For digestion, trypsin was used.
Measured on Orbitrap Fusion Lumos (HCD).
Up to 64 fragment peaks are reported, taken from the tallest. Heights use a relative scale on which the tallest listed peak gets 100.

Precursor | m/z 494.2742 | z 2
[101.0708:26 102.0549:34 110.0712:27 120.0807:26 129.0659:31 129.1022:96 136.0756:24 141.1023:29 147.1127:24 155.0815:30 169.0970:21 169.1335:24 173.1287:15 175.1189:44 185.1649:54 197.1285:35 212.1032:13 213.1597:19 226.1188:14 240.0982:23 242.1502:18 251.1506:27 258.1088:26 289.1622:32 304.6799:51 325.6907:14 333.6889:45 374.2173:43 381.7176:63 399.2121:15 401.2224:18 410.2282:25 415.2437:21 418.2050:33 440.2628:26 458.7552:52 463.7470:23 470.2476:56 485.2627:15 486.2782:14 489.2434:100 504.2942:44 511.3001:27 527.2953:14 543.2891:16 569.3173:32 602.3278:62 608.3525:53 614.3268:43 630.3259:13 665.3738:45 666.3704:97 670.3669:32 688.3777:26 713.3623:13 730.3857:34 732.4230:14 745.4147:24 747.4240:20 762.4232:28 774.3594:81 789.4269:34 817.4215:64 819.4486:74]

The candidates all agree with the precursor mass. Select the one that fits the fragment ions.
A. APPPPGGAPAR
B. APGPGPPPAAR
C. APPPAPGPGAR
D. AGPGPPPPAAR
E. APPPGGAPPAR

B, peptide APGPGPPPAAR. b and y ions matched: 5 for A, 12 for B, 5 for C, 9 for D and 7 for E.

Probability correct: 0.99
Matched peaks: 141.1023 = a2, 169.0970 = b2, 175.1189 = y1, 212.1032 = internal-GPG, 226.1188 = b3, 304.6799 = y6^2, 381.7176 = y8^2, 410.2282 = y9^2, 458.7552 = y10^2, 485.2627 = p-18^2, 511.3001 = y5, 608.3525 = y6, 665.3738 = y7, 762.4232 = y8, 819.4486 = y9